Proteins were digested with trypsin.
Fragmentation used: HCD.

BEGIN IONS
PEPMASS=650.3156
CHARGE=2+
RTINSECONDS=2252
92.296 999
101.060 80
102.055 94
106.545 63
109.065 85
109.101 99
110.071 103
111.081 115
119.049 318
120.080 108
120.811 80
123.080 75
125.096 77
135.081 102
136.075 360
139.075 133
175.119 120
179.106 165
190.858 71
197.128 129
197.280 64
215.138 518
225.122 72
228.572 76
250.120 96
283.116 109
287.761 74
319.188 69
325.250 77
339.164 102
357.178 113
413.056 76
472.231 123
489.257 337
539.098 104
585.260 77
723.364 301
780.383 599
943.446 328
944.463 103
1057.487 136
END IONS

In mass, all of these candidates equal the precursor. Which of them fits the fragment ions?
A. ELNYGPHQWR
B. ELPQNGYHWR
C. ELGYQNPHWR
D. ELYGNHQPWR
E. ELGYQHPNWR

A.

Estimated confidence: 0.99
Marked peaks: 780.383 -> y6, 215.138 -> a2, 136.075 -> imm(Y), 489.257 -> y3, 943.446 -> y7, 723.364 -> y5, 1057.487 -> y8, 472.231 -> y7(2+), 175.119 -> y1, 357.178 -> b3, 110.071 -> imm(H), 339.164 -> b3-18, 102.055 -> a1, 225.122 -> b2-18